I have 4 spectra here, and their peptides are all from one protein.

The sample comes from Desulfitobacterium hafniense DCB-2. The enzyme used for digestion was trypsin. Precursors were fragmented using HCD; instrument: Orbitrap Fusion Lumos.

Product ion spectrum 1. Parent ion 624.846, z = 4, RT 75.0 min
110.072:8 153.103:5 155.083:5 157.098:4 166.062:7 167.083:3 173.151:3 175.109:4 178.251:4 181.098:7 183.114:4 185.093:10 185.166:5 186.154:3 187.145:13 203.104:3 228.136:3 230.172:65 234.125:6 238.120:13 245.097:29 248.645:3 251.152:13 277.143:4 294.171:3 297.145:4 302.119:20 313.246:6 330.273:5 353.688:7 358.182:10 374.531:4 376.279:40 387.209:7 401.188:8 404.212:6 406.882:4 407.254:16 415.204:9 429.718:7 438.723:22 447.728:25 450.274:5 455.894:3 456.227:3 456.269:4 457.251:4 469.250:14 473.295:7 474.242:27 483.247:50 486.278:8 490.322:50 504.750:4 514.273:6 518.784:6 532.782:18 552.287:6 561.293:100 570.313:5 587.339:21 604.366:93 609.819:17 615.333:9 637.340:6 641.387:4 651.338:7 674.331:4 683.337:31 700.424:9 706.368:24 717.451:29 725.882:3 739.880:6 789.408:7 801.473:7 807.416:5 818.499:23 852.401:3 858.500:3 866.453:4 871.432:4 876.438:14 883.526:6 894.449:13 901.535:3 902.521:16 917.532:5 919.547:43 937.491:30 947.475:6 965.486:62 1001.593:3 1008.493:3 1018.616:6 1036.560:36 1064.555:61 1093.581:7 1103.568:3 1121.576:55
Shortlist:
#1 IHRPSDTSAVGPM[+15.9949]LVTTLNNK[+229.1629] (98%)
Marked peaks: y(1) 376.279, y(2) 490.322, y(3) 604.366, y(4) 717.451, y(5) 818.499, y(6) 919.547, y(7) 1018.616, b(2) 251.152, b(3) 407.254, b(6) 706.368, b(6)++ 353.688, b(7) 807.416, b(7)++ 404.212, b(8) 894.449, b(8)++ 447.728, b(9) 965.486, b(9)++ 483.247, b(10) 1064.555, b(10)++ 532.782, b(11) 1121.576, b(11)++ 561.293, b(11)+++ 374.531, b(12)++ 609.819, b(12)+++ 406.882, b(13)++ 683.337, b(13)+++ 455.894, b(14)++ 739.880, b(15)++ 789.408, y(2)-NH3 473.295, y(3)-NH3 587.339, y(3)-NH3++ 294.171, y(4)-NH3 700.424, y(5)-NH3 801.473, y(6)-H2O 901.535, y(6)-NH3 902.521, y(7)-NH3 1001.593, y(18)-H2O++ 1036.560, b(8)-H2O 876.438, b(8)-H2O++ 438.723, b(9)-H2O 947.475, b(9)-H2O++ 474.242, b(11)-H2O 1103.568, b(11)-H2O++ 552.287, b(13)-H2O++ 674.331, a(8) 866.453, a(9) 937.491, a(11) 1093.581, internal-GP 155.083, internal-VG 157.098, internal-PS-H2O 167.083, internal-TT-CO 175.109, internal-PS 185.093, internal-TT 203.104, internal-LN 228.136, internal-PM[+15.9949] 245.097, internal-GPM[+15.9949] 302.119, internal-PM[+15.9949]L 358.182, internal-VGPM[+15.9949] 401.188, internal-GPM[+15.9949]L 415.204, internal-RPSD 456.227, internal-PM[+15.9949]LV 457.251, imm. H 110.072, cleaved tag 230.172

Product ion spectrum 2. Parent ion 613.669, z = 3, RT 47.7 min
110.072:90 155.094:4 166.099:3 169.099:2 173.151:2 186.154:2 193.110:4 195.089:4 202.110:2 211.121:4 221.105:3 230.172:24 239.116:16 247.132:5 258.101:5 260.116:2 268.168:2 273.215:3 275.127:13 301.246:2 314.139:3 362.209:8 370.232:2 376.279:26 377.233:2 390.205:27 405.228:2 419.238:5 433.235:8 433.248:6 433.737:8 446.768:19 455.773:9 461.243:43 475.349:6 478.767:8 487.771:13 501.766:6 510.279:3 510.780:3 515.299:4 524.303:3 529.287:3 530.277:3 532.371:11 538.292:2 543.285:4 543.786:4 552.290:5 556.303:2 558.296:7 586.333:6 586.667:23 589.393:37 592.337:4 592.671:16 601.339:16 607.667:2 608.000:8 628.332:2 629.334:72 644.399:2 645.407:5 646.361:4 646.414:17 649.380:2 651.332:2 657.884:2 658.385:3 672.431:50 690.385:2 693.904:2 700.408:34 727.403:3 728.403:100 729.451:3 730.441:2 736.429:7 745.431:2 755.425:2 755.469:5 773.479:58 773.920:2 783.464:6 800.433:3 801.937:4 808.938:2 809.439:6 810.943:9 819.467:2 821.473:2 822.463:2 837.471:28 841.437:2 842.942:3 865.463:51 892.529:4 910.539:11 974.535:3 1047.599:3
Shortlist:
#1 [+229.1629]-C[+57.0215]APAVHHTM[+15.9949]GGVK[+229.1629] (99%)
Marked peaks: y(1) 376.279, y(2) 475.349, y(3) 532.371, y(4) 589.393, y(5) 736.429, y(6) 837.471, y(6)++ 419.238, y(7) 974.535, y(7)++ 487.771, y(8)++ 556.303, b(1) 390.205, b(2) 461.243, b(3) 558.296, b(4) 629.334, b(5) 728.403, b(6) 865.463, b(6)++ 433.235, b(7)++ 501.766, b(8)++ 552.290, y(5)-CH4SO 672.431, y(6)-CH4SO 773.479, y(6)-H2O 819.467, y(7)-CH4SO 910.539, y(7)-CH4SO++ 455.773, y(7)-H2O++ 478.767, y(8)-CH4SO 1047.599, y(8)-CH4SO++ 524.303, b(8)-H2O++ 543.285, a(1) 362.209, a(2) 433.248, a(4) 601.339, a(5) 700.408, p-CH4SO+++ 592.337, p-H2O+++ 607.667, p-NH3+++ 608.000, internal-AP 169.099, internal-HT-CO 211.121, internal-HT-H2O 221.105, internal-HT 239.116, internal-HH-CO 247.132, internal-PAV 268.168, internal-HH 275.127, internal-PAVH 405.228, imm. H 110.072, cleaved tag 230.172, b(6)++ isotope 433.737, b(8)-H2O++ isotope 543.786

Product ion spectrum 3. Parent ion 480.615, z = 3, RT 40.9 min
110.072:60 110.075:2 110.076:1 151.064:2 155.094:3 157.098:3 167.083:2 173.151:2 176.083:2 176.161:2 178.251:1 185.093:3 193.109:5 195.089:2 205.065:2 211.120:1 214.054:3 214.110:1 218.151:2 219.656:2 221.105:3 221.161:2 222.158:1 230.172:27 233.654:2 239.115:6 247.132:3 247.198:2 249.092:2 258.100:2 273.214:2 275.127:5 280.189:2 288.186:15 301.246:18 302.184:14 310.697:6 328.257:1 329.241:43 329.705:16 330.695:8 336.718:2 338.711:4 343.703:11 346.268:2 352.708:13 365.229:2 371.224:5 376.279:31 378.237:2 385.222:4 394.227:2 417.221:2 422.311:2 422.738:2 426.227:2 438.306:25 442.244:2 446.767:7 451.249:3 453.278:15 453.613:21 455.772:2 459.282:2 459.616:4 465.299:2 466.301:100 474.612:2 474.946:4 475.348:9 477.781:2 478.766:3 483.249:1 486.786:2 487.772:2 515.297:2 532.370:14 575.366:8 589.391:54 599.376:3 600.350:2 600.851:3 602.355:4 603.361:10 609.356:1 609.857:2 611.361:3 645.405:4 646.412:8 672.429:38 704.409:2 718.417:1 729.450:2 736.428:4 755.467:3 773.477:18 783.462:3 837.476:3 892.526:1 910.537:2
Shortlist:
#1 [+229.1629]-VHHTM[+15.9949]GGVK[+229.1629] (99%)
Marked peaks: y(1) 376.279, y(2) 475.348, y(3) 532.370, y(4) 589.391, y(5) 736.428, y(6) 837.476, y(7)++ 487.772, b(1) 329.241, b(2) 466.301, b(2)++ 233.654, b(3) 603.361, b(3)++ 302.184, b(4) 704.409, b(4)++ 352.708, b(5)++ 426.227, b(7)++ 483.249, y(5)-CH4SO 672.429, y(6)-CH4SO 773.477, y(7)-CH4SO 910.537, y(7)-CH4SO++ 455.772, y(7)-H2O++ 478.766, b(4)-H2O++ 343.703, b(5)-H2O++ 417.221, a(1) 301.246, a(2) 438.306, a(3) 575.366, p-CH4SO+++ 459.282, p-H2O+++ 474.612, internal-GV 157.098, internal-M[+15.9949]G 205.065, internal-HT-CO 211.120, internal-HT-H2O 221.105, internal-HT 239.115, internal-HH-CO 247.132, internal-TM[+15.9949] 249.092, internal-HH 275.127, imm. H 110.072, cleaved tag 230.172

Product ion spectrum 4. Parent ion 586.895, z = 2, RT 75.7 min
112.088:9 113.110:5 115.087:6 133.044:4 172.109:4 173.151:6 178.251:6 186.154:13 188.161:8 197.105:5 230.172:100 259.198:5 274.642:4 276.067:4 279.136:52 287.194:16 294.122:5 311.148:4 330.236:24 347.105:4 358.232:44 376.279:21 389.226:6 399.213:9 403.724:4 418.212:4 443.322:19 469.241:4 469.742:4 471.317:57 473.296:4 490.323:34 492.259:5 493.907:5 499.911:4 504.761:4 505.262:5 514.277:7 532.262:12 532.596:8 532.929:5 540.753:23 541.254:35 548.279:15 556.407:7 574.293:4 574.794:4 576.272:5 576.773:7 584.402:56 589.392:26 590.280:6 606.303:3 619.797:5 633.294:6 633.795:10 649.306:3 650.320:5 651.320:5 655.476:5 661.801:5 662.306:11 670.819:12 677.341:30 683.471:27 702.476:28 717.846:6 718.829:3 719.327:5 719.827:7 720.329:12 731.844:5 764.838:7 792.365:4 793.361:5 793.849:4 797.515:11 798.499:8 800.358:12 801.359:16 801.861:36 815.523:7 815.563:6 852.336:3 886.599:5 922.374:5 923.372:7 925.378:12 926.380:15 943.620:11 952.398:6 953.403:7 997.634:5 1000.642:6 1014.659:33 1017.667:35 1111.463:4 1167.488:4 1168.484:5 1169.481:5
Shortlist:
#1 [+229.1629]-GAILVNK[+229.1629] (99%)
Marked peaks: y(1) 376.279, y(2) 490.323, y(3) 589.392, y(4) 702.476, y(5) 815.563, y(6) 886.599, b(1) 287.194, b(2) 358.232, b(3) 471.317, b(4) 584.402, b(5) 683.471, b(6) 797.515, y(2)-NH3 473.296, a(1) 259.198, a(2) 330.236, a(3) 443.322, a(4) 556.407, a(5) 655.476, cleaved tag 230.172

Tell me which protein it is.
Urocanate reductase (Dhaf_4309, B8FUP4).

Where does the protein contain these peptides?
IHRPSDTSAVGPMLVTTLNNK (161-181), GAILVNK (300-306), CAPAVHHTMGGVK (415-427), VHHTMGGVK (419-427).

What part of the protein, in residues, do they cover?
7% coverage, from 41 of 598 residues.